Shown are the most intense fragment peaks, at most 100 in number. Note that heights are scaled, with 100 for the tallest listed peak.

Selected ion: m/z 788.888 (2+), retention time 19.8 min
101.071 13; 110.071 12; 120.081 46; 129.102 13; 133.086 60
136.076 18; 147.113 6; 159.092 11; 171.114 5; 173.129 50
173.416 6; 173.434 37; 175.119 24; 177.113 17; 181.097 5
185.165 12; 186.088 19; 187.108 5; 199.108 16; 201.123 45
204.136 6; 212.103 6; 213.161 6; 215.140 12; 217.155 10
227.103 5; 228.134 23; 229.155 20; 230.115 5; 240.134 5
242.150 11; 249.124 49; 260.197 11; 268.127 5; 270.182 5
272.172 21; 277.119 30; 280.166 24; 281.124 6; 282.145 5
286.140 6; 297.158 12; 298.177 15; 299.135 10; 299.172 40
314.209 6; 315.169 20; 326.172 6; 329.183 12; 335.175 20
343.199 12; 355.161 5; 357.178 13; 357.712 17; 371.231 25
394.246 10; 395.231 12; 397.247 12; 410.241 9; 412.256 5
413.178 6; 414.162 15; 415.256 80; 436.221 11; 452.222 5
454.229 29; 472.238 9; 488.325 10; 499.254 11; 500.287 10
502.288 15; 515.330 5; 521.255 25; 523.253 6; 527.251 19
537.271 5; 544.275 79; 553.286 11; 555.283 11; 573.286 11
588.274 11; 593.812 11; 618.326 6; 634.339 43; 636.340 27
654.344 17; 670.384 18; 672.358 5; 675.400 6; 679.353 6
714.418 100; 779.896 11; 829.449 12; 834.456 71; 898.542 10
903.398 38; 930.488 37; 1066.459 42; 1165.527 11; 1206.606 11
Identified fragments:
175.12 → y1
588.27 → y5
903.40 → y9
1066.46 → y10
1165.53 → y11
186.09 → b2
299.17 → b3
412.26 → b4
282.15 → b3-17
394.25 → b4-18
395.23 → b4-17
101.07 → a1
136.08 → imm. Y
Call: QGLLVYGGNSPSNDR (prob. 90%)
Monoisotopic mass: 1575.7641 Da
Intensity explained: 14%
Cleavages seen: 7 of 14
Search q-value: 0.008
Measured neutral mass: 1575.761 Da

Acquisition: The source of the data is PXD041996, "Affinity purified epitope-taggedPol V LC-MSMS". In terms of species, the sample is from Arabidopsis thaliana. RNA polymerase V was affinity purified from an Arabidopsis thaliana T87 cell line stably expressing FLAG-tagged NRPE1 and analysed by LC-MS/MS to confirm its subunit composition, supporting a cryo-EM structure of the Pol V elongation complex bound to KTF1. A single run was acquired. Sample conditions: strain: T87 cell line; material: cultured cells; genotype: stably expressing 3xFLAG-10xHis-NRPE1 and GFP; extract: anti-FLAG affinity purified Pol V complex; medium: JPL3 medium. The digest was prepared with trypsin. Run on Q Exactive, fragmented with HCD.